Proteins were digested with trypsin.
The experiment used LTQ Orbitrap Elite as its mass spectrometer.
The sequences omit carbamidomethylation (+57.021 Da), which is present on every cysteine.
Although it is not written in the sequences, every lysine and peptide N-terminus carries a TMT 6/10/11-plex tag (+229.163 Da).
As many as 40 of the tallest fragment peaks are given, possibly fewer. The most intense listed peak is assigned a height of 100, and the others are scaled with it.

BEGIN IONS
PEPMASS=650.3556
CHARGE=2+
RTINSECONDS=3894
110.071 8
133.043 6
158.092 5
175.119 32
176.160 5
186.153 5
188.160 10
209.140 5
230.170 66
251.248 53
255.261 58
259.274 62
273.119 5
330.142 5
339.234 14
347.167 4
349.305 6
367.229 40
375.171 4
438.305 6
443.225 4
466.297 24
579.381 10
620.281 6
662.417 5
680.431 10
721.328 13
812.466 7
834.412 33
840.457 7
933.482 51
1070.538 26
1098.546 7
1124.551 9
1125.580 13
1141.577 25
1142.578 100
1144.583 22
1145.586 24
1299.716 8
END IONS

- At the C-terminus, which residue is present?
  The residue is arginine (R).

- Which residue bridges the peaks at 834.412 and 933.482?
  The step is 99.070; valine (V) has residue mass 99.068 and matches it.

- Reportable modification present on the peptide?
  No modifications to list.

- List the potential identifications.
  HVLTCLGDR
Match probability: 99%

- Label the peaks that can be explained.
  110.071 -> immonium H; 133.043 -> immonium C(cam); 158.092 -> y1-17; 175.119 -> y1; 230.170 -> tag ion; 273.119 -> y2-17; 330.142 -> y3-17; 339.234 -> a1; 347.167 -> y3; 367.229 -> b1; 375.171 -> internal LTC; 438.305 -> a2; 443.225 -> y4-17; 466.297 -> b2; 579.381 -> b3; 620.281 -> y5; 662.417 -> b4-18; 680.431 -> b4; 721.328 -> y6; 812.466 -> a5; 834.412 -> y7; 840.457 -> b5; 933.482 -> y8

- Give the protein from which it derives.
  Sulfhydryl light chain (MGAL_10B060016, A0A8B6FY03), residues 108 to 116.